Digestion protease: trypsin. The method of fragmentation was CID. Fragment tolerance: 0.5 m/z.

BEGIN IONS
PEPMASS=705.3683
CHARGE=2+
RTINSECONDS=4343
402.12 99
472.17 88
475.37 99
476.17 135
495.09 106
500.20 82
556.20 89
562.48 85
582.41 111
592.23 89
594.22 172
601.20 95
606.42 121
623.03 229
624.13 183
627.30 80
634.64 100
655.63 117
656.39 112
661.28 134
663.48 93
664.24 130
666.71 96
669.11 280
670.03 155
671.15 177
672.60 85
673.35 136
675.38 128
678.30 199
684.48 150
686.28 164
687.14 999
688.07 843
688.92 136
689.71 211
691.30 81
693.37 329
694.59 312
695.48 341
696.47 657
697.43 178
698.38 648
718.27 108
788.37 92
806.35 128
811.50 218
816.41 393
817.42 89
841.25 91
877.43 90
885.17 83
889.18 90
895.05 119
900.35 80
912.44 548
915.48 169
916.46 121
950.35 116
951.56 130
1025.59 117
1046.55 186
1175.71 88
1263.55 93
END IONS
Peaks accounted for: 402.12 [y4] | 495.09 [b4] | 594.22 [b5] | 696.47 [parent-H2O++] | 698.38 [y7-NH3] | 806.35 [b7-H2O] | 816.41 [y8] | 817.42 [y8 13C] | 877.43 [b8-H2O] | 915.48 [y9] | 916.46 [y9 13C] | 1046.55 [y10] | 1175.71 [y11] | 1263.55 [b12]
Top hit: YAEMVTEAIAALK
Probability: 99%
Not ruled out: none close
Modifications: none
Elemental formula: C63H104N14O20S
Precursor mass error: -3.7 ppm
Explained intensity: 25%
Bond coverage: 6 of 12
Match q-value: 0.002
Cleavage: one end was not made by the enzyme